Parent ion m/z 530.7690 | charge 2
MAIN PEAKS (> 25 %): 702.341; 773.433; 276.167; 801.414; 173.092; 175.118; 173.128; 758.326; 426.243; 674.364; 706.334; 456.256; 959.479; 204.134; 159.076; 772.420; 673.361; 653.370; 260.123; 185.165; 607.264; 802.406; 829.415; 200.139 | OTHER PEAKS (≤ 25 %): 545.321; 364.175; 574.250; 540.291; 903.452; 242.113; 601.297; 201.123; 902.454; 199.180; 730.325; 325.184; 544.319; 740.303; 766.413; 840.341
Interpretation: TGTVTFEVGK plus a sodium ion in place of a proton (+21.982 Da), site not determined (probable, 90%)
Ions assigned: b2+ 159.076, y2+ 204.134, b3-H2O+ 242.113, b3+ 260.123, y5+ 601.297, y6+ 702.341, b7+ 758.326, y7+ 801.414, y8+ 902.454, y9+ 959.479

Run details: Sample source (organism): Nitrospira marina Nb-295. Conditions of this sample: strain: Nb-295; material: cells. Protease for the digest: trypsin. Instrument for these spectra: Q Exactive.